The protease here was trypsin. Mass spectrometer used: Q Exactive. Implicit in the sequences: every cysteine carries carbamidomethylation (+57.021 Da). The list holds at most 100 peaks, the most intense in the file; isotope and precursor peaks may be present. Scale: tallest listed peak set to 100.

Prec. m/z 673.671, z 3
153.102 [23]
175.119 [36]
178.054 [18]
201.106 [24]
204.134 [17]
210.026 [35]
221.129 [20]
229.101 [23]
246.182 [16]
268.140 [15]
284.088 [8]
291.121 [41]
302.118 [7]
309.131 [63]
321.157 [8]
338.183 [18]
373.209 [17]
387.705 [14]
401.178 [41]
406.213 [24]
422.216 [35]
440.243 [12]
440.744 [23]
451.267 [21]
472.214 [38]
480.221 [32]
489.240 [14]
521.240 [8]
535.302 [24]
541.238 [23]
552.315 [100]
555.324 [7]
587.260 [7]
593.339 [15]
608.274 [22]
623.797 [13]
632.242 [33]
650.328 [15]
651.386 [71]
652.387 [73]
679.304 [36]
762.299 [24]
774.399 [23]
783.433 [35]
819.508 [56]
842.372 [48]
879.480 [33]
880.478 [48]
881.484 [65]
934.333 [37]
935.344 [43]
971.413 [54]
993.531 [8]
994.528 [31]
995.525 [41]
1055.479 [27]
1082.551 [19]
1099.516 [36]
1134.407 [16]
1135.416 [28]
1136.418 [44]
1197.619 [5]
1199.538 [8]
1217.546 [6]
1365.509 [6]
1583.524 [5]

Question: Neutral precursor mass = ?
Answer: 2017.991 Da, calculated as (m/z − 1.00728) × 3.

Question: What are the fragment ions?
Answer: 246.18 y_2; 406.21 y_3; 521.24 y_4; 608.27 y_5; 679.30 y_6; 842.37 y_7; 971.41 y_8; 1099.52 y_9; 309.13 b_3; 422.22 b_4; 535.30 b_5; 291.12 b_3-H2O

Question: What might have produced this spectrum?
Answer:
- GNHLIGNTIKEYASDCVK | 0.99

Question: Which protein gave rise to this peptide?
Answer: EGF-like domain-containing protein (LOC106606371, A0A1S3S0Q1), residues 352 to 369.

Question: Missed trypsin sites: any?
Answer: Yes, 1; the enzyme did not cut after K10.

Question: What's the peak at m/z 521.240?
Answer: It is y_4 at m/z 521.240: the last 4 residues (DCVK), charge 1+.